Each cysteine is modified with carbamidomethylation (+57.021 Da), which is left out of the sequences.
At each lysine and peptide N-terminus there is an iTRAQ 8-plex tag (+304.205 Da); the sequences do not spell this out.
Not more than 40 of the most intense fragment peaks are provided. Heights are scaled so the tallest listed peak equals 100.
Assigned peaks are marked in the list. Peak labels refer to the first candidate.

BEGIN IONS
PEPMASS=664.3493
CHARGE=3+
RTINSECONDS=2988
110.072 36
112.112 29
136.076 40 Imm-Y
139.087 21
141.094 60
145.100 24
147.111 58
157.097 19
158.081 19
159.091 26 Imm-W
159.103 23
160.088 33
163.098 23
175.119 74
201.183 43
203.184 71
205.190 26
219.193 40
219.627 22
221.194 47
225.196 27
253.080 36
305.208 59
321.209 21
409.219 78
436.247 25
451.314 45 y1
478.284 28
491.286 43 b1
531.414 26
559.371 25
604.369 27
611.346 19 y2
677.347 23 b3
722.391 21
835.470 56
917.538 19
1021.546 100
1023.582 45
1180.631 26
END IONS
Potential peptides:
1) WGEWLGPSYCK (90%)
Theoretical neutral mass: 1990.0232 Da; Explained intensity: 13%; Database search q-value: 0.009; Protein: Putative vitelline membrane outer layer protein 1-like isoform X2 (C7M84_019194, A0A423SFH7); Residues: 128-138

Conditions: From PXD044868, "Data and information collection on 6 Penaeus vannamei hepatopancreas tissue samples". In terms of species, the sample is from Penaeus vannamei. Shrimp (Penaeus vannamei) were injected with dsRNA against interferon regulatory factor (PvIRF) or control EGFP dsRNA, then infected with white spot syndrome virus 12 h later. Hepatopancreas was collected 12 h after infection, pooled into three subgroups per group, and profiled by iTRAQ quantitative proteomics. Conditions of this sample: material: hepatopancreas; treatment: white spot syndrome virus infection; time: 12 h post infection. The protease used was trypsin. The mass spectrometer was Q Exactive HF.